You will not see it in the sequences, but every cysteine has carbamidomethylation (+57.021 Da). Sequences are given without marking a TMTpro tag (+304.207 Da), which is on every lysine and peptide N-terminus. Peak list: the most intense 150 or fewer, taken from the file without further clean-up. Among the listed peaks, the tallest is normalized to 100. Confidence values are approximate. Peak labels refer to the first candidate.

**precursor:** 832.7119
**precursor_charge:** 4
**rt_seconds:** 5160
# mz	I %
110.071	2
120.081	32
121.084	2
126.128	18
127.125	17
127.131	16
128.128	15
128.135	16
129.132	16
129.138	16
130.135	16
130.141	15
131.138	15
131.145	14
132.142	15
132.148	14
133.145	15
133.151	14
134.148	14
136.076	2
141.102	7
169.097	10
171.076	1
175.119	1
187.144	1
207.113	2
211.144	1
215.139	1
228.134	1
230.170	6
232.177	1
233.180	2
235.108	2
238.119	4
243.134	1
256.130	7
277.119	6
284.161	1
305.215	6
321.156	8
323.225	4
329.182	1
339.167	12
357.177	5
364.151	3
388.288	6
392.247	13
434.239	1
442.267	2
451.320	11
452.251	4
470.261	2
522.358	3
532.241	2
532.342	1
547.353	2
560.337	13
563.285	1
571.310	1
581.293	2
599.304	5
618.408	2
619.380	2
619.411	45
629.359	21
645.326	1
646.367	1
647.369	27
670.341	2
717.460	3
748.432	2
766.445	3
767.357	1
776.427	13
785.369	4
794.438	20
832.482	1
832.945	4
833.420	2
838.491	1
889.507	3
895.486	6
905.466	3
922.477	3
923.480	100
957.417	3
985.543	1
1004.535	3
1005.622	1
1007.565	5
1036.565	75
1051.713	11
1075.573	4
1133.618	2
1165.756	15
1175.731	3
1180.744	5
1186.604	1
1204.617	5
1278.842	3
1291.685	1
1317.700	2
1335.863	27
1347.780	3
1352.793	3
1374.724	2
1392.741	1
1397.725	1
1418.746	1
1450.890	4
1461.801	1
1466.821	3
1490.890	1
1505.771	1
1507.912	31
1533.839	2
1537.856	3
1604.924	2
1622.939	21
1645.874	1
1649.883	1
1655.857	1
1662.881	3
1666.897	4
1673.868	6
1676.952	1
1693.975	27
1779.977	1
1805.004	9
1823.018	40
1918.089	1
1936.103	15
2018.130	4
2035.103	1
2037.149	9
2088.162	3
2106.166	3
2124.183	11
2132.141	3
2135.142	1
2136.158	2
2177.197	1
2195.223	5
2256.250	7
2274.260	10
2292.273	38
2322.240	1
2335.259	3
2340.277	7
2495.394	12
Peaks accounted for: 120.081 is Imm-F | 121.084 is Imm-F iso1 | 126.128 is tag reporter | 127.125 is tag reporter | 127.131 is tag reporter | 128.128 is tag reporter | 128.135 is tag reporter | 129.132 is tag reporter | 129.138 is tag reporter | 130.135 is tag reporter | 130.141 is tag reporter | 131.138 is tag reporter | 131.145 is tag reporter | 132.142 is tag reporter | 132.148 is tag reporter | 133.145 is tag reporter | 133.151 is tag reporter | 134.148 is tag reporter | 141.102 is int. PA-CO | 169.097 is int. PA | 187.144 is int. TI-CO | 207.113 is int. SF-CO | 211.144 is int. IP | 215.139 is int. TI | 228.134 is int. LN | 235.108 is int. SF | 238.119 is int. PAS-H2O | 243.134 is int. EI | 256.130 is int. PAS | 277.119 is int. FE | 305.215 is cleaved tag | 357.177 is int. PAST | 364.151 is int. SFE | 392.247 is b1 | 451.320 is y1 | 470.261 is int. PASTI | 522.358 is y2 | 532.241 is int. PASFE | 532.342 is a3 | 547.353 is int. NK | 560.337 is b3 | 599.304 is int. PASTIE | 619.411 is y3 | 629.359 is b4-H2O | 645.326 is int. PASFEI | 647.369 is b4 | 717.460 is int. GLNK | 766.445 is a5 | 776.427 is b5-H2O | 794.438 is b5 | 838.491 is y11-H2O++ | 895.486 is a6 | 905.466 is b6-H2O | 923.480 is b6 | 1036.565 is b7 | 1051.713 is y4 | 1133.618 is b8 | 1165.756 is y5 | 1278.842 is y6 | 1291.685 is b10 | 1335.863 is y7 | 1374.724 is b11-H2O | 1392.741 is b11 | 1450.890 is y8 | 1490.890 is y9-NH3 | 1507.912 is y9 | 1604.924 is y10-H2O | 1622.939 is y10 | 1676.952 is y11-NH3 | 1693.975 is y11 | 1805.004 is y12-H2O | 1823.018 is y12 | 1918.089 is y13-H2O | 1936.103 is y13 | 2037.149 is y14 | 2106.166 is y15-H2O | 2124.183 is y15 | 2177.197 is y16-H2O | 2195.223 is y16 | 2274.260 is y17-H2O | 2292.273 is y17
Peptide: SPASFEIPASTIEADGDGLNKPAK (99%)
PTMs: only the fixed ones
Elemental formula: C129[13C]21H242N30[15N]6O47
Monoisotopic mass: 3326.8180 Da
Error: +0.2 ppm
Intensity explained: 83%
Cleavages seen: 22 of 23
Protein: Transforming, acidic coiled-coil containing protein 2 (Tacc2, A0A0G2K598)
Residues: 2293-2316
Organism: Rattus norvegicus
Neutral mass: 3326.818 Da
Stretches of unproven order: P2-A3

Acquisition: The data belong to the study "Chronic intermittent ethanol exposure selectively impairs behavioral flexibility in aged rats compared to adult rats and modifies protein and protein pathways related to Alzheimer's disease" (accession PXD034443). The sample was taken from Rattus norvegicus. Recorded for this sample: material: hippocampus; time: young adult (8 weeks old at start); tmt mix: ethanol gavage and water gavage rats; fraction: 2. Digested with trypsin. Spectra from Q Exactive HF.